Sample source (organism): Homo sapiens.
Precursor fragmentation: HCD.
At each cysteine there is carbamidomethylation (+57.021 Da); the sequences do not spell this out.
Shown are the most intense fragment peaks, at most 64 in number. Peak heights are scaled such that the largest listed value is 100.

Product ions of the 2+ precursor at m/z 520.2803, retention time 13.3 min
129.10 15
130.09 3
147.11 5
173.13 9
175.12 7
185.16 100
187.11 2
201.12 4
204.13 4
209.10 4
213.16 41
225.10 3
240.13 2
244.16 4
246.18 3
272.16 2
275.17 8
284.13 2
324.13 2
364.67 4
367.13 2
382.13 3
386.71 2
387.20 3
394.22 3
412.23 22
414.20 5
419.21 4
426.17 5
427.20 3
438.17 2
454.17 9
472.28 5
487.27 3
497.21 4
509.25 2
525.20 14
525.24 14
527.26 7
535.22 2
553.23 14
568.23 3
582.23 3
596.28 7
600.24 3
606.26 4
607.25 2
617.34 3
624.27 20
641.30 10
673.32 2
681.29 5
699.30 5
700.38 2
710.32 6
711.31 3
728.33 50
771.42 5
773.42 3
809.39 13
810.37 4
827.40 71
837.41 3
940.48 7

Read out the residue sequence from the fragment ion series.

A precursor at m/z 520.2803 with charge 2+ means a neutral mass of 1038.546 Da.

y ions read from the C-terminal end; the starting point is water plus a proton (19.018):
y1 147.11: +128.09 = K
y2 204.13: +57.02 = G
y3 275.17: +71.04 = A
y4 412.23: +137.06 = H
y5 527.26: +115.03 = D
y6 641.30: +114.04 = N
y7 728.33: +87.03 = S
y8 827.40: +99.07 = V
y9 940.48: +113.08 = L/I
Spacing between the final y ion and MH+: 99.07 = V

The peptide matched here is VIVSNDHAGK; its mass is calculated as 1038.546 Da. The mass differences alone cannot distinguish L from I.

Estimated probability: 0.99
Fragment assignments: 129.10 (y1-H2O), 130.09 (y1-NH3), 147.11 (y1), 185.16 (a2), 187.11 (y2-NH3), 204.13 (y2), 209.10 (internal HA), 213.16 (b2), 275.17 (y3), 324.13 (internal DHA), 364.67 (y7²⁺), 367.13 (internal NDH), 394.22 (y4-H2O), 412.23 (y4), 414.20 (y8²⁺), 438.17 (internal NDHA), 454.17 (internal SNDH), 509.25 (y5-H2O), 527.26 (y5), 624.27 (y6-NH3), 641.30 (y6), 710.32 (y7-H2O), 711.31 (y7-NH3), 728.33 (y7), 809.39 (y8-H2O), 810.37 (y8-NH3), 827.40 (y8), 940.48 (y9)